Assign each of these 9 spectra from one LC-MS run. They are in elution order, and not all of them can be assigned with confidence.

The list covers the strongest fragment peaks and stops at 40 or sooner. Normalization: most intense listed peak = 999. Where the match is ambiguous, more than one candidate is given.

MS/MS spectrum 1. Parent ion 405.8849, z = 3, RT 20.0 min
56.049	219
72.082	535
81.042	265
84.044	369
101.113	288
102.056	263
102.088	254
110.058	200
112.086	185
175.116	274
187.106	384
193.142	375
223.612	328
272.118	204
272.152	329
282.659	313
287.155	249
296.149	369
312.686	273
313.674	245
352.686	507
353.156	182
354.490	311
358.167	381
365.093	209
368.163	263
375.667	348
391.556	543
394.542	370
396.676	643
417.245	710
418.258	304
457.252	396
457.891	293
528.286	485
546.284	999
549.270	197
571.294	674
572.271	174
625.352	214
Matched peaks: [(175.12, "y1 +R"), (417.25, "y3 +IE"), (546.28, "y4 +E"), (457.25, "b3 +RK[Carbamyl]E"), (571.29, "b4 +N"), (72.08, "imm(V)"), (84.04, "imm(E-H2O)"), (102.06, "imm(E)"), (112.09, "imm(R-NH3)")]
Interpretation: RK[Carbamyl]ENVEIER
Confidence: fairly high

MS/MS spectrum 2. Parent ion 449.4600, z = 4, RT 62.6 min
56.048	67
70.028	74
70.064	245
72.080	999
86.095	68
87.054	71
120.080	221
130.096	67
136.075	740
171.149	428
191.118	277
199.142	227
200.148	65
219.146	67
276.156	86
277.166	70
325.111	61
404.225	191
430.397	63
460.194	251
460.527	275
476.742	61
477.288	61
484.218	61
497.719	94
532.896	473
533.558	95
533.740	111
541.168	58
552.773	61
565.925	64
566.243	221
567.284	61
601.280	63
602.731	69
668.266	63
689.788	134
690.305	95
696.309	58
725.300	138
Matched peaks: [(404.23, "y3 +QTR"), (567.28, "y4 +Y"), (689.79, "y12 2+"), (725.30, "y13 2+ +A"), (199.14, "b2 +VV"), (171.15, "a2"), (70.06, "imm(P)"), (72.08, "imm(V)"), (87.05, "imm(N)"), (120.08, "imm(F)"), (136.08, "imm(Y)"), (200.15, "b2 13C")]
Interpretation: VVFAPGNAAEAYYQTR, carrying a calcium ion in place of two protons (+37.947 Da) at an undetermined site
Confidence: low

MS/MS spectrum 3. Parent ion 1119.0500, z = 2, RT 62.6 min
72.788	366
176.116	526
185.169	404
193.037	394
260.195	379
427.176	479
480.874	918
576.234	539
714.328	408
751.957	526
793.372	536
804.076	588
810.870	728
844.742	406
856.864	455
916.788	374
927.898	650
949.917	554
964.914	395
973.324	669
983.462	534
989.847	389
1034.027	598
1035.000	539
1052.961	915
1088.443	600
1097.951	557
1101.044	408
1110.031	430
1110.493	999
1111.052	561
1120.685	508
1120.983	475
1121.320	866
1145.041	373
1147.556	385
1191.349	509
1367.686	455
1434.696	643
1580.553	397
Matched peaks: [(1110.03, "precursor-H2O 2+")]
Interpretation: VLEEENLIEPSSQGAITTER and a sodium ion in place of a proton (+21.982 Da), position not fixed by the fragments
Confidence: very low

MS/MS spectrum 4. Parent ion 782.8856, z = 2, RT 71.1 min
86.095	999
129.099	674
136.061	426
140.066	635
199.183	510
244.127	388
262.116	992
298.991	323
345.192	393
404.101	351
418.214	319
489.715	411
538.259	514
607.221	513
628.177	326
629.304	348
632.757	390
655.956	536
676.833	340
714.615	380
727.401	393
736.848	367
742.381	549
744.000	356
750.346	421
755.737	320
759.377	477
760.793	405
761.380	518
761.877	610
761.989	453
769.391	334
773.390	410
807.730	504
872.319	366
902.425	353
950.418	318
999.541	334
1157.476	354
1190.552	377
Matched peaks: nothing assigned
Interpretation: no reliable match

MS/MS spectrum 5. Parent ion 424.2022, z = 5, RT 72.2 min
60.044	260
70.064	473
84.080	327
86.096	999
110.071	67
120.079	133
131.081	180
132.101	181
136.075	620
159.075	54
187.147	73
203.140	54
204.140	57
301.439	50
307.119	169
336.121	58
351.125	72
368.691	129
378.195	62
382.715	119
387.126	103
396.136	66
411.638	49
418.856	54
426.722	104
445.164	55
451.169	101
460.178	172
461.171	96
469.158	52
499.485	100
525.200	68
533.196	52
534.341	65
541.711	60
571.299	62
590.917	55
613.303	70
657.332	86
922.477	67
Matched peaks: [(460.18, "y9 2+"), (541.71, "y10 2+ +Y"), (159.08, "b2 +SA"), (657.33, "b6"), (922.48, "b9 +PPA"), (451.17, "y9-H2O 2+"), (533.20, "y10-NH3 2+"), (368.69, "b7-H2O 2+"), (60.04, "a1"), (131.08, "a2"), (70.06, "imm(P)"), (84.08, "imm(K-NH3)"), (86.10, "imm(L/I)"), (110.07, "imm(H)"), (120.08, "imm(F)"), (136.08, "imm(Y)")]
Interpretation: SAFHLTPPAIYPGGSSAYDK + a potassium ion in place of a proton (+37.956 Da) (site open)
Confidence: very low

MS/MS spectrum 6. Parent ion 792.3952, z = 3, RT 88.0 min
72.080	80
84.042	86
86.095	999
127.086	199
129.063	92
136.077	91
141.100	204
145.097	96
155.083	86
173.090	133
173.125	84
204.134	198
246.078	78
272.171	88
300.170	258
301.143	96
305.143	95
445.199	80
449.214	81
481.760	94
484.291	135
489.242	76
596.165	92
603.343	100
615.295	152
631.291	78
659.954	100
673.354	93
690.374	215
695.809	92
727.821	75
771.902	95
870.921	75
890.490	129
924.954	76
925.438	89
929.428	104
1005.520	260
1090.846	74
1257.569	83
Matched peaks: [(204.13, "y2 +GK"), (603.34, "y5 +DLK[Carbamyl]"), (690.37, "y6 +S"), (890.49, "y8 +SL"), (1005.52, "y9 +D"), (300.17, "b2 +LW"), (484.29, "b4 +LA"), (1257.57, "b11"), (673.35, "y6-NH3"), (272.17, "a2"), (145.10, "internal AT-CO"), (173.09, "internal AT"), (86.10, "imm(L/I)")]
Interpretation: LWLATQADNDEIDSLSDLK[Carbamyl]GK
Confidence: low

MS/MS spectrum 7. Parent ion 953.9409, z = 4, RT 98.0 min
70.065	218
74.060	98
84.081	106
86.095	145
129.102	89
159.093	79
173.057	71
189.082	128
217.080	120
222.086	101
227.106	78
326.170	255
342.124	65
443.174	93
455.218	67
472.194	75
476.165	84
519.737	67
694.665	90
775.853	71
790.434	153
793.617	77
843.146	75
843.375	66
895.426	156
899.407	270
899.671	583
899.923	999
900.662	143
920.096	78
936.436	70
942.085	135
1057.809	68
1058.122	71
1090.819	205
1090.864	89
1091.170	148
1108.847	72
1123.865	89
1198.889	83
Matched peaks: [(790.43, "y7"), (775.85, "y13 2+"), (1198.89, "y31 3+"), (217.08, "b2 +TD"), (443.17, "b4 +PE"), (899.41, "b8-H2O"), (74.06, "a1"), (189.08, "a2"), (326.17, "internal PEV"), (342.12, "internal DPE"), (70.07, "imm(P)"), (84.08, "imm(K-NH3)"), (86.10, "imm(L/I)"), (159.09, "imm(W)")]
Interpretation: TDPEVVEFAHEFSEDLGKETWESDDKPGFVTNR via the M+2 peak
Confidence: very low
Alternative assignments: TDPEVVEFAHEFSEDLGKETWESDDKPGFVTN[Deamidated]R via the M+1 peak, very low

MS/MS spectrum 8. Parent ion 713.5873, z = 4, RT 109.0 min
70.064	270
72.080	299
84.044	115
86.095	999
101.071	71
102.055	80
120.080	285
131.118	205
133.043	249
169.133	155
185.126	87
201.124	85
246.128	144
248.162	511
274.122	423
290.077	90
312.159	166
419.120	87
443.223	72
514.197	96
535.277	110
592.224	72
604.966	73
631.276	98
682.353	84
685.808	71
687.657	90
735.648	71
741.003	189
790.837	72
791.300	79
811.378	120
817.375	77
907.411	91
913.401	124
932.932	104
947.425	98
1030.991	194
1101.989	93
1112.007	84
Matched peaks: [(248.16, "y2 +TK"), (535.28, "y5 +TAD"), (682.35, "y6 +F"), (811.38, "y7 +E"), (932.93, "y16 2+"), (1030.99, "y18 2+ +PV"), (274.12, "b2 +LC[Carbamidomethyl]"), (631.28, "b5 +EEV"), (791.30, "b6 +C[Carbamidomethyl]"), (514.20, "b4-H2O"), (246.13, "a2"), (419.12, "internal C[Carbamidomethyl]EE"), (70.06, "imm(P)"), (72.08, "imm(V)"), (84.04, "imm(E-H2O)"), (86.10, "imm(L/I)"), (101.07, "imm(Q)"), (102.06, "imm(E)"), (120.08, "imm(F)"), (133.04, "imm(C(cam))")]
Interpretation: LC[Carbamidomethyl]EEVC[Carbamidomethyl]PVDAILLTQNFEFTADTK plus a potassium ion in place of a proton (+37.956 Da), site not determined
Confidence: low

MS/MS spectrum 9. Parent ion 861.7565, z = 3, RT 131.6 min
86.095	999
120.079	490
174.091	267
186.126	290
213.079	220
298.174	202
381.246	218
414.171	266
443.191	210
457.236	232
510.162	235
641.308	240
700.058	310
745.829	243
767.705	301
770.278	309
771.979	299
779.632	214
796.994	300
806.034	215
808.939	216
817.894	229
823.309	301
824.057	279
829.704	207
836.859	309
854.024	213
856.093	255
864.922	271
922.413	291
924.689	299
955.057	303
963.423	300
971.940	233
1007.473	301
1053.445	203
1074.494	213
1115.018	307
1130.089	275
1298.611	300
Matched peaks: nothing assigned
Interpretation: none found

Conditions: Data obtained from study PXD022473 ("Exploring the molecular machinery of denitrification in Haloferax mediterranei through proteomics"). Material from Haloferax mediterranei ATCC 33500 was analysed. Sample conditions: strain: R-4 (ATCC 33500); material: membrane fraction (detergent micelles); genotype: wild type; treatment: anaerobic with 50 mM nitrate (denitrifying); time: 6 days anaerobic incubation; medium: 20% salt water with 0.5% yeast extract; extract: Triton X-100 solubilised membrane proteins; method: reversed-phase peptide LC, positive ESI QTOF, Auto MS/MS. For digestion, trypsin was used. Ions fragmented via CID.